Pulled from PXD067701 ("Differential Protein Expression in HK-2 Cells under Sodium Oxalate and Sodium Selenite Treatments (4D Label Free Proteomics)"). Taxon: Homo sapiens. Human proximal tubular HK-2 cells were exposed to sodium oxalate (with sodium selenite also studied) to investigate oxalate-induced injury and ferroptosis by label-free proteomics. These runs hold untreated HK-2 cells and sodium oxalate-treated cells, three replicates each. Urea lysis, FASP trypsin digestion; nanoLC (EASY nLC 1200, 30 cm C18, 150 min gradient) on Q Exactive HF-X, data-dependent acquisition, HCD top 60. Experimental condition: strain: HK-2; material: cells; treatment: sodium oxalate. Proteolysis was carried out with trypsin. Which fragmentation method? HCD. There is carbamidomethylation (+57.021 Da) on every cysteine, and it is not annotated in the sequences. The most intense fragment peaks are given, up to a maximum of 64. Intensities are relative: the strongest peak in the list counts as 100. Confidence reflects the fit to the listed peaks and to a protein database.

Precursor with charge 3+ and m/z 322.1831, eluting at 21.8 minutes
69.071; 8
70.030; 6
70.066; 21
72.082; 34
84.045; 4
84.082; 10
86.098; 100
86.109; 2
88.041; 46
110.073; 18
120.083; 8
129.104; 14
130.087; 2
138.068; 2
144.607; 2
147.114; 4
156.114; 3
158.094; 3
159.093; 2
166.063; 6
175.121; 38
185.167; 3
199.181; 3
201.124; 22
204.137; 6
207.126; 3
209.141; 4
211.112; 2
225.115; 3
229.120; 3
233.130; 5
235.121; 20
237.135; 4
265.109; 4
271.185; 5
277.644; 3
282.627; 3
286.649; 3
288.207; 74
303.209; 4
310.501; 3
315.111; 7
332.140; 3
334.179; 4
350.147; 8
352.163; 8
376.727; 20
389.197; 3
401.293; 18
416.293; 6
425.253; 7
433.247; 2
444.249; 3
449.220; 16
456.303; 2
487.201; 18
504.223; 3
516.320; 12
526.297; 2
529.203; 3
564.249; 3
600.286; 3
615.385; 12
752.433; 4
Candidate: DPHVDIIR - 99%
Modified residues: none
Formula: C42H69N13O13
Mass error: +14.2 ppm
Intensity explained: 75%
Backbone bonds with an ion: 7 of 7
Protein match: Transmembrane protein 43 (TMEM43, Q9BTV4)
Location: 213-220
Species: Homo sapiens
Peptide ends: one end was not made by the enzyme
Peak assignments:
imm(P)	70.066
imm(V)	72.082
imm(L/I)	86.098
a1	88.041
imm(H)	110.073
y2 2+	144.607
y1-NH3	158.094
y1	175.121
int DI-CO	201.124
int PH-CO	207.126
int HV-CO	209.141
b4 2+	225.115
int DI	229.120
int PH	235.121
int HV	237.135
y2-NH3	271.185
b5 2+	282.627
y2	288.207
b3-H2O	332.140
b3	350.147
int HVD	352.163
y6 2+	376.727
y3	401.293
y7 2+	425.253
b4	449.220
y4	516.320
b5	564.249
y5	615.385